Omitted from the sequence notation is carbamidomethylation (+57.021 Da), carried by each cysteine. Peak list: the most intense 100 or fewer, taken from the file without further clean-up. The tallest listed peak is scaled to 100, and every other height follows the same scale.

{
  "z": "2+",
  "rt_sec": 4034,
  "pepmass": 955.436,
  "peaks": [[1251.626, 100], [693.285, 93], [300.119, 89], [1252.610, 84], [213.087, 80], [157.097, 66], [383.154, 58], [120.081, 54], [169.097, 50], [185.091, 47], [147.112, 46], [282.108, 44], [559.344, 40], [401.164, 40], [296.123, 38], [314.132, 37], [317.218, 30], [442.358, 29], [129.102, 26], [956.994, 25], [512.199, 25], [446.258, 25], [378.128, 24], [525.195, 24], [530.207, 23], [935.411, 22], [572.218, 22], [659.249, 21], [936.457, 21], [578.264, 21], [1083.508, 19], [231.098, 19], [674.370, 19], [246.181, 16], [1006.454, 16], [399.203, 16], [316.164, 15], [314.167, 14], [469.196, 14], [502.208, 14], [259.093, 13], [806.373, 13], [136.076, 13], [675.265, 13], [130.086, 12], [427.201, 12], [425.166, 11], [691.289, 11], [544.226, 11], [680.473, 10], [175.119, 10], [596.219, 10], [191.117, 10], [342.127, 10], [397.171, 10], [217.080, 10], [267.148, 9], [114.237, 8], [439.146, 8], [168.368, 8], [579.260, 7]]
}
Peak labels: 147.112 = y1 +K; 246.181 = y2 +V; 317.218 = y3 +A; 446.258 = y4 +E; 559.344 = y5 +I; 674.370 = y6 +D; 936.457 = y8 +FD; 1251.626 = y11 +PAF; 185.091 = b2 +SP; 300.119 = b3 +D; 401.164 = b4 +T; 530.207 = b5 +E; 659.249 = b6 +E; 129.102 = y1-H2O; 130.086 = y1-NH3; 282.108 = b3-H2O; 383.154 = b4-H2O; 512.199 = b5-H2O; 157.097 = a2; 169.097 = internal PA; 213.087 = internal PD; 217.080 = internal DT; 231.098 = internal TE; 259.093 = internal EE; 296.123 = internal PDT-H2O; 314.132 = internal PDT; 314.167 = internal IEA; 316.164 = internal PAF; 378.128 = internal FDD; 525.195 = internal FFDD; 572.218 = internal PDTEE; 693.285 = internal PAFFDD; 120.081 = immonium F
Proposed sequence: SPDTEEPAFFDDIEAVK
Reliability: high
Mods: none; Theoretical neutral mass: 1908.8629 Da; Bond coverage: 12 of 16; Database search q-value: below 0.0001; Measured neutral mass: 1908.857 Da

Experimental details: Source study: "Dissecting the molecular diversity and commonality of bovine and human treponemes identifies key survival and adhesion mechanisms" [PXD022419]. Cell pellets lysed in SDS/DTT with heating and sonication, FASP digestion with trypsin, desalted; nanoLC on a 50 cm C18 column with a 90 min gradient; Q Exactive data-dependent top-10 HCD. The sample: material: cell pellet. Proteolysis: trypsin. Tandem mass spectra were obtained on Q Exactive.